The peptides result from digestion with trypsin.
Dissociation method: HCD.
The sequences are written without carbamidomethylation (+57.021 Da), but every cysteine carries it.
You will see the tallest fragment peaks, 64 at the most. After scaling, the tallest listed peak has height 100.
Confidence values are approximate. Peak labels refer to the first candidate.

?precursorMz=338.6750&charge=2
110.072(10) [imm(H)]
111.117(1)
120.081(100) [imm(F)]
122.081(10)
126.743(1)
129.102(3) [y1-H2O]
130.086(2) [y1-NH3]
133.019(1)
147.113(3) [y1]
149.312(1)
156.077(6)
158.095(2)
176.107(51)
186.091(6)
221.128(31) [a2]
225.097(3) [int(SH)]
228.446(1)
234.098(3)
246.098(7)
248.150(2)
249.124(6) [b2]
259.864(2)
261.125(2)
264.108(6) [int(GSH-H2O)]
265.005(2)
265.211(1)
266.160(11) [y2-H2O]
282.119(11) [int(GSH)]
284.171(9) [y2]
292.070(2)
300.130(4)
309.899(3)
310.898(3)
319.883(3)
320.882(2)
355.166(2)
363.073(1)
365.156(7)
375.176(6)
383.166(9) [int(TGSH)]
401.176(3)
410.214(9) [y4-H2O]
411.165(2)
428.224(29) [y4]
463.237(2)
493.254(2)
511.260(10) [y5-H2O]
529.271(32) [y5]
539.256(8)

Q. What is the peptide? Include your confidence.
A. FTGSHK, 0.90

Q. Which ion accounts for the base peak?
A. You are looking at imm(F) at m/z 120.081, which corresponds to the immonium ion of phenylalanine.

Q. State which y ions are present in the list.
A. y1, y2, y4 and y5.

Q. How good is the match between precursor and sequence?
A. Calculated m/z: 338.6743; error: +2.1 ppm.

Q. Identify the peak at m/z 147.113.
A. The ion y1 gives the peak at m/z 147.113; it corresponds to the last residue (K), charge 1+.